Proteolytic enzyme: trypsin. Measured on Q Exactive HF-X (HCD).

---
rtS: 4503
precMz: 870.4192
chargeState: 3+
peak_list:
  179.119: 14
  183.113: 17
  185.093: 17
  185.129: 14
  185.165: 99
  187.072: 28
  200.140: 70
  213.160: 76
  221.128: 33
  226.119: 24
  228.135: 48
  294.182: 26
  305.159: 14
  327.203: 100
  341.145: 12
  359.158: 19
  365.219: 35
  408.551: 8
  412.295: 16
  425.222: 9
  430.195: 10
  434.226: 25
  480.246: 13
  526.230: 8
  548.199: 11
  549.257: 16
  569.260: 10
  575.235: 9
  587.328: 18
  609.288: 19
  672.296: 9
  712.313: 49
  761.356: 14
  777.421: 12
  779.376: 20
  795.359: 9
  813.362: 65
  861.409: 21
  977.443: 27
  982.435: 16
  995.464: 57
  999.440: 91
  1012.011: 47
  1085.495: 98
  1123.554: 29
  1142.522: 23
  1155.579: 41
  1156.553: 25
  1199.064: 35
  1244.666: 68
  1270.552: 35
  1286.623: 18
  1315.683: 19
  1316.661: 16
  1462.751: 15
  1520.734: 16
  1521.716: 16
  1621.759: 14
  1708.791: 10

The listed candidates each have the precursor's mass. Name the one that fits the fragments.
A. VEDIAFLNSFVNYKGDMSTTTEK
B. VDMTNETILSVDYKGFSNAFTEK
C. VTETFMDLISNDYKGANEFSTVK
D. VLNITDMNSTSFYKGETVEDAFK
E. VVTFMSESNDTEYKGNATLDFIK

VLNITDMNSTSFYKGETVEDAFK, option D.

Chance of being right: 99%
Ion assignments: y3²⁺ = 183.11; a2 = 185.17; b2 = 213.16; y2 = 294.18; b3 = 327.20; y3 = 365.22; y4 = 480.25; y5 = 609.29; y17²⁺ = 977.44; y9 = 995.46; y19²⁺ = 1085.50; y10 = 1123.55; y21²⁺ = 1199.06; y11 = 1286.62; y13 = 1520.73; y14 = 1621.76; y15 = 1708.79